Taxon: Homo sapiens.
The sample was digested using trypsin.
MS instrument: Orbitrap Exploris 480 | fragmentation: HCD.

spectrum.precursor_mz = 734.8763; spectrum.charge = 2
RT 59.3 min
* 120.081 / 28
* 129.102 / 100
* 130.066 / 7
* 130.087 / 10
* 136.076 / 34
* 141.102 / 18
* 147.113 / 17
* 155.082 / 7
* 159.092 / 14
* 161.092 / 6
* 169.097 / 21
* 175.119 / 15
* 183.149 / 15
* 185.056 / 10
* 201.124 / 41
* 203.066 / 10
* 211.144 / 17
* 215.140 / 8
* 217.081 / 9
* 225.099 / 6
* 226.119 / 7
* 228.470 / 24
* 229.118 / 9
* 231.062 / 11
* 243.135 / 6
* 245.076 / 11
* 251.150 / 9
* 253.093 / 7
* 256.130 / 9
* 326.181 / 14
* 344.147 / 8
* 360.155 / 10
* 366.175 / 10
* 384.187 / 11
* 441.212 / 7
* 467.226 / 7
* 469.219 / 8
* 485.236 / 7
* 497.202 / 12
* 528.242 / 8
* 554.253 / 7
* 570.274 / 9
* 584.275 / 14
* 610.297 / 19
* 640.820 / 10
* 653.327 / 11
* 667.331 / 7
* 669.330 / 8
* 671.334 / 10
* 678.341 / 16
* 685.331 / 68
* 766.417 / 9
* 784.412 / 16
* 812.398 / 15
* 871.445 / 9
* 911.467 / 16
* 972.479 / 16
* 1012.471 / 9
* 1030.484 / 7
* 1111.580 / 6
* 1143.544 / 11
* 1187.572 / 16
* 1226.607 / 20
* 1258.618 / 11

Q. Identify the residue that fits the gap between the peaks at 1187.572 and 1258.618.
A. The difference is 71.046, which corresponds to alanine (A), residue mass 71.037.

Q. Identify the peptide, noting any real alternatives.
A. IPASQTSVPFDHLG 99%

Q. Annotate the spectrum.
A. 326.181: y_3 | 441.212: y_4 | 685.331: y_6 | 871.445: y_8 | 972.479: y_9 | 1187.572: y_11 | 1258.618: y_12 | 678.341: y_13++ | 211.144: b_2 | 784.412: b_8 | 640.820: b_12++ | 570.274: y_5-H2O | 669.330: y_13-H2O++ | 667.331: b_7-H2O | 766.417: b_8-H2O | 183.149: a_2 | 256.130: internal PAS | 360.155: internal PFD | 384.187: internal PASQ | 485.236: internal PASQT | 610.297: internal PFDHL | 120.081: immonium F

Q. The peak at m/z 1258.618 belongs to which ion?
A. That's y_12 at m/z 1258.618, in other words the last 12 residues (ASQTSVPFDHLG), charge 1+.

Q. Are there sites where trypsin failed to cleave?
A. No missed cleavages.

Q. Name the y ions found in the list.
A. y3, y4, y6, y8, y9, y11, y12 and y13.